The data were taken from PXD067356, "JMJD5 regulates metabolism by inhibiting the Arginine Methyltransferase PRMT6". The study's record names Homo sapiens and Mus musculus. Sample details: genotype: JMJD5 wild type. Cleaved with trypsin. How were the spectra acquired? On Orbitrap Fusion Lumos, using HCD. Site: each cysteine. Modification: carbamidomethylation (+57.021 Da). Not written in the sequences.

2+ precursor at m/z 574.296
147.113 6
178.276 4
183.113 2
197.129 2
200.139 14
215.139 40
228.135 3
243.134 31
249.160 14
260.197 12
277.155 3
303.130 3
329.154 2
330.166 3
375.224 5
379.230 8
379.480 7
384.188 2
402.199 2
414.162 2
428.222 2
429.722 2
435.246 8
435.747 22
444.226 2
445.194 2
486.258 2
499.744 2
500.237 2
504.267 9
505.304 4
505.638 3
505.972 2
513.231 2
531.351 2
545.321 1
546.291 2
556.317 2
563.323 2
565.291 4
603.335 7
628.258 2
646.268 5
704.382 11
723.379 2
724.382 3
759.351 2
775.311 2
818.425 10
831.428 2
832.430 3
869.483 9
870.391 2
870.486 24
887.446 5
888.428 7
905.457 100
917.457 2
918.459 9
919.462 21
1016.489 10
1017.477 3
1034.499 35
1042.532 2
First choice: IESNTVEDIK
ID confidence: 99%
Chemical formula: C48H82N12O20
Theoretical neutral mass: 1146.5768 Da
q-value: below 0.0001
Source protein: Centrosomal protein of 162 kDa (CEP162, Q5TB80)
Location: 311-320
Order taken from the database: none
Labelled peaks:
* 147.11 = y1
* 215.14 = a2
* 243.13 = b2
* 260.20 = y2
* 303.13 = int SNT
* 330.17 = b3
* 375.22 = y3
* 402.20 = int SNTV
* 444.23 = y8-18^2+
* 445.19 = int TVED
* 486.26 = y4-18
* 504.27 = y4
* 565.29 = precursor-18^2+
* 603.34 = y5
* 704.38 = y6
* 818.43 = y7
* 870.39 = b8-18
* 887.45 = y8-18
* 888.43 = y8-17
* 905.46 = y8
* 1016.49 = y9-18
* 1017.48 = y9-17
* 1034.50 = y9